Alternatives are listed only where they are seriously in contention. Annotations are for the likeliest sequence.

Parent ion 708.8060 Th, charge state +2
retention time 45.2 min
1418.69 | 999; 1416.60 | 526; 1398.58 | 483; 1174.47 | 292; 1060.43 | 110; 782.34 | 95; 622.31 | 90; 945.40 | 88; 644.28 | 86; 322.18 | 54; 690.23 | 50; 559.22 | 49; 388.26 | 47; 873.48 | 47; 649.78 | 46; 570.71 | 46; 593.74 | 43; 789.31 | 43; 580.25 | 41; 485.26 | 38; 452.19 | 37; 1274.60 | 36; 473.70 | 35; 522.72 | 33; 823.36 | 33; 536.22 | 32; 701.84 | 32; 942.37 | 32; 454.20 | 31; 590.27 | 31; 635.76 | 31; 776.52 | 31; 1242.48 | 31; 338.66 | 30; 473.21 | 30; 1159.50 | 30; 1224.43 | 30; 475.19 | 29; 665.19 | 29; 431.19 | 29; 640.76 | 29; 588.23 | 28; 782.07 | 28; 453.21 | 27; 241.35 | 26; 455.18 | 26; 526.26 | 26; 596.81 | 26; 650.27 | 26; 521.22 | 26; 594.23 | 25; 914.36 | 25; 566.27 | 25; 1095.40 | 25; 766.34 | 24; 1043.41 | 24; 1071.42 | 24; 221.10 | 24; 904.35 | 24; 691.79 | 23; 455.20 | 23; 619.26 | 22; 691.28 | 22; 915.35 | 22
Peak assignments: 322.18 y2 | 485.26 y3 | 622.31 y4 | 782.34 y5 | 945.40 y6 | 473.21 y6++ | 1060.43 y7 | 1174.47 y8 | 644.28 y9++ | 1095.40 b8 | 1242.48 b9 | 1043.41 y7-NH3 | 635.76 y9-NH3++ | 454.20 b4-H2O | 455.18 b4-NH3 | 914.36 b7-H2O | 915.35 b7-NH3 | 1416.60 p | 473.70 y6++ isotope
Candidate: ELNDYC[Carbamidomethyl]HYFR, 0.99
Theoretical neutral mass: 1415.5928 Da; Intensity explained: 37%; Cleavages seen: 9 of 9; Protein match: histidine kinase (SAMN05444388_101500, A0A1M5GP24); Order not fixed by the main ion series: none

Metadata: The sample analysed here came from Flavobacterium johnsoniae. Experimental condition: medium: CYE medium. The protein sample was treated with trypsin for digestion. The peptides were measured on timsTOF Pro.